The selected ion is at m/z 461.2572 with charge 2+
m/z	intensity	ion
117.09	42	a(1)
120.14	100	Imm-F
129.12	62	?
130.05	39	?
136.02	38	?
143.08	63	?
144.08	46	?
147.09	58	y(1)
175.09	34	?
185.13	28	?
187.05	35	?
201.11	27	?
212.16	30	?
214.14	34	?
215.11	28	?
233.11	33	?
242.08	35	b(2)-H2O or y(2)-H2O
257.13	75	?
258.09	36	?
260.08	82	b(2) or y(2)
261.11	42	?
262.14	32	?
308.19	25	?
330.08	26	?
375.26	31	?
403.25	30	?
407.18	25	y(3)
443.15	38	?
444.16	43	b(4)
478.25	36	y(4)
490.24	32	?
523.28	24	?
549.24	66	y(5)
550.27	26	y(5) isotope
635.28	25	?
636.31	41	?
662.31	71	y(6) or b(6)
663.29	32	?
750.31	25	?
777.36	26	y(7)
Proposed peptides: {"[Carbamidomethyl]-SDLAAFLK": "65%", "SD[Carbamidomethyl]LAAFLK": "10%"}
Neutral mass: 920.500 Da

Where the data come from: Species of origin: Exaiptasia diaphana. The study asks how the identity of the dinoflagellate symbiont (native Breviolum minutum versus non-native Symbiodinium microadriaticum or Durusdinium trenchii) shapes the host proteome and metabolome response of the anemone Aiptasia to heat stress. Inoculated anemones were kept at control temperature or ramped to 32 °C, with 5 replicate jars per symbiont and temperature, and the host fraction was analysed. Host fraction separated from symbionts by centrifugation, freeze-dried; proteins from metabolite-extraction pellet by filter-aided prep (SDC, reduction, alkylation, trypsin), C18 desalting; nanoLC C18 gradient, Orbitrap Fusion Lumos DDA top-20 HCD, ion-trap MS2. Sample conditions: material: host tissue fraction (symbionts removed). Digestion: trypsin. Acquisition: HCD on Orbitrap Fusion Lumos. Low-resolution MS/MS; allow 0.5 m/z on fragment masses.